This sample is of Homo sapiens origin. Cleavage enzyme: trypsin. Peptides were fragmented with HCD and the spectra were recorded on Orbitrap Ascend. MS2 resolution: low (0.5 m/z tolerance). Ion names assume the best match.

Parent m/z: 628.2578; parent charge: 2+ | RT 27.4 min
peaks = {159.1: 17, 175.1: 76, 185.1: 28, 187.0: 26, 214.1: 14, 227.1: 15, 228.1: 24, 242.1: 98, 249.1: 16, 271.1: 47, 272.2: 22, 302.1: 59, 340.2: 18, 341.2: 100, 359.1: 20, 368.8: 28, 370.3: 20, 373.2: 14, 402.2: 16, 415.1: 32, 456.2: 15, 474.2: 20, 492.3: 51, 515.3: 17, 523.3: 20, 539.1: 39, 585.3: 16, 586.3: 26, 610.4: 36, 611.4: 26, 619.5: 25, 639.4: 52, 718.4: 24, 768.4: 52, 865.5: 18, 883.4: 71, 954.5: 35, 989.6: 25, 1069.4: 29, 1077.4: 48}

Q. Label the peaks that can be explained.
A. y1 (185.1); y2 (272.2); y4 (492.3); y5 (639.4); y6 (768.4); y7 (883.4); y8 (954.5); y9 (1069.4); b2 (187.0); b3 (302.1); b4 (373.2); y4-H2O (474.2); a2 (159.1); precursor-H2O²⁺ (619.5)

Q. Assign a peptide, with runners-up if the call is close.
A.
1. ADDADEFGYSR[+10.0083] - firm

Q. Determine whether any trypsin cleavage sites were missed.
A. No, none.

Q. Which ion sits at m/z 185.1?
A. The signal at m/z 185.1 is annotated y1: the last residue (R), charge 1+.